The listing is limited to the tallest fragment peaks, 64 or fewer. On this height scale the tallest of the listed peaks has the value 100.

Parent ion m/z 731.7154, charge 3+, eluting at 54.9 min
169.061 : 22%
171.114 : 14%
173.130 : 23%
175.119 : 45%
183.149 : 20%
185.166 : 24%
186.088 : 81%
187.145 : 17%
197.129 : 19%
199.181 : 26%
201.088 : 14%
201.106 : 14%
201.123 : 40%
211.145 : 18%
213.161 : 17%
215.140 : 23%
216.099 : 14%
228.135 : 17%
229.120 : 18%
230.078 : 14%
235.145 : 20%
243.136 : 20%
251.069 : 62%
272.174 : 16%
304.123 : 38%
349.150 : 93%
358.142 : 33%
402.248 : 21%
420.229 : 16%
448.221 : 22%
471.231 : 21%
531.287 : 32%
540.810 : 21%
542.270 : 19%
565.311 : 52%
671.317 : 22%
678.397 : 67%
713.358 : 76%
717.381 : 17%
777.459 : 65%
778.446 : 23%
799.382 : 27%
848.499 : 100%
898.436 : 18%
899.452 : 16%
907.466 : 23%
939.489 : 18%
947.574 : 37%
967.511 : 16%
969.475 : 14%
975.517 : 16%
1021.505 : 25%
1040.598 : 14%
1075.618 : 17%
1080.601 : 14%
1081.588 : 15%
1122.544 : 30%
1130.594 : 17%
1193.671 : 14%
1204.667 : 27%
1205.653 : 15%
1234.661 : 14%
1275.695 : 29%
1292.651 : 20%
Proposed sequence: GQYVPMEIAEQVAVIYAGVR - secure, 99%
PTMs: none | Formula: C99H157N25O29S | Calculated monoisotopic mass: 2192.1300 Da | Error: -2.6 ppm | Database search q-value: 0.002 | Order not fixed by the main ion series: G1-Q2, P5-I8, A17-V19
Peak labels: 175.119: y1; 402.248: y4; 565.311: y5; 678.397: y6; 777.459: y7; 848.499: y8; 947.574: y9; 1075.618: y10; 1204.667: y11; 1275.695: y12; 186.088: b2; 349.150: b3; 448.221: b4; 169.061: b2-NH3; 228.135: internal AGV; 358.142: internal PME; 471.231: internal PMEI

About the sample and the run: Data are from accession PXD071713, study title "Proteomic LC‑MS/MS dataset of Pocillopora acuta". The sample was taken from Pocillopora acuta. Recorded for this sample: material: whole larvae (pool of 10); time: stage 4 settler. Digestion enzyme: trypsin. Data were collected with HCD fragmentation on Q Exactive HF.